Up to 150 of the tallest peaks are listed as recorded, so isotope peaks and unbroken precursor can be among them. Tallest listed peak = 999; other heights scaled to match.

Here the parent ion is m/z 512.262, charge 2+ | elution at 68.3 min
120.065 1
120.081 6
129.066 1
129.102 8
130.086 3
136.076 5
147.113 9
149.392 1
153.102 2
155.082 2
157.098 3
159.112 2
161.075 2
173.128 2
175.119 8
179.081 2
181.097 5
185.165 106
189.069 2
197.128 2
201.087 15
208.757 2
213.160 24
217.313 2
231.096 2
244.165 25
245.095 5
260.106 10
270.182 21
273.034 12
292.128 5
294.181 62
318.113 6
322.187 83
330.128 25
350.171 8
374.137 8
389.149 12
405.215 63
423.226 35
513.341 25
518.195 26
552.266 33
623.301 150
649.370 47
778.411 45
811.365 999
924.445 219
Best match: VLGMAEEFK
Estimated confidence: 99%
Modified residues: none | Chemical formula: C46H74N10O14S | Calculated mass: 1022.5107 Da | Backbone bonds with an ion: 8 of 8 | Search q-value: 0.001 | Organism: Homo sapiens | Observed mass: 1022.509 Da | Peptide ends: one end was not made by the enzyme | Stretches of unproven order: none
Assigned peaks:
y7 811.37
y8 924.45
y5 623.30
a2 185.17
y3-H2O 405.22
y2 294.18
y3 423.23
y4 552.27
internal-AEE 330.13
b2 213.16
b3 270.18
internal-AE 201.09
internal-GMAE 389.15
internal-GMA 260.11
y1 147.11
y1-H2O 129.10
imm F 120.08
y1-NH3 130.09
internal-GM 189.07
internal-GM-CO 161.08

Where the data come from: Sampled organism(s): Homo sapiens. Sample conditions: clinical group: ovarian cancer metastasis; extract: ECM enrichment, urea solubilization, trypsin digest. The peptides come from proteins digested with trypsin. The measurements were made on Q Exactive.